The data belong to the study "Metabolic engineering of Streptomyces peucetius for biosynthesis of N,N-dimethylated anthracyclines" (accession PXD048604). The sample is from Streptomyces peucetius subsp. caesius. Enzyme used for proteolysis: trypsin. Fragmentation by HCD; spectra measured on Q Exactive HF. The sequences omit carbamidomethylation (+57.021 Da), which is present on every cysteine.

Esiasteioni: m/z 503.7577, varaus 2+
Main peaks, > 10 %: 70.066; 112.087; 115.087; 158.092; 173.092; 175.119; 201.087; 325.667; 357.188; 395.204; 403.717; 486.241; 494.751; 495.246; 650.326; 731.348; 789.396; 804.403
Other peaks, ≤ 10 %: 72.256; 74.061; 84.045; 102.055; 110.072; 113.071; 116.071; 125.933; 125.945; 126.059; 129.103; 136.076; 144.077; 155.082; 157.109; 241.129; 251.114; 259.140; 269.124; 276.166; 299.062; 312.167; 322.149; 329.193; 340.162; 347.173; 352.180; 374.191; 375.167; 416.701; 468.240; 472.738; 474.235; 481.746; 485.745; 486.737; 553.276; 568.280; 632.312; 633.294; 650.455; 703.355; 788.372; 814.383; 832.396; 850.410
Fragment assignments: y_6 = 650.326, y_1 = 175.119, y_7++ = 403.717, b_3 = 357.188, imm(P) = 70.066, b_2 = 201.087, a_2 = 173.092, imm(R-NH3) = 112.087, y_7-NH3++ = 395.204, y_6++ = 325.667, y_1-NH3 = 158.092, b_7 = 731.348, precursor-NH3++ = 495.246, y_7-NH3 = 789.396, precursor-H2O++ = 494.751, a_8 = 804.403, a_3 = 329.193, y_2-NH3 = 259.140, b_8 = 832.396, a_7 = 703.355, b_3-NH3 = 340.162, y_5 = 553.276, imm(Y) = 136.076, int. PG = 155.082, b_6 = 568.280, y_6-NH3 = 633.294, imm(T) = 74.061, y_1-H2O = 157.109, imm(E) = 102.055, y_2 = 276.166, int. PGGY = 375.167, y_6-H2O = 632.312, b_8-H2O = 814.383, b_8++ = 416.701, imm(E-H2O) = 84.045, y_8++ = 468.240
Ranking:
1) AERPGGYTR (prob. 0.99)
Chemical formula: C42H67N15O14 | Theoretical neutral mass: 1005.4992 Da | Precursor error: +1.6 ppm | Intensity explained: 80% | Backbone bonds with an ion: 7 of 8 | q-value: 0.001 | Protein match: Large ribosomal subunit protein bL17 (rplQ, A0ABY6IA28) | Protein positions: 88-96 | Organism: Streptomyces peucetius | Precursor neutral mass: 1005.501 Da | Termini: one end was not made by the enzyme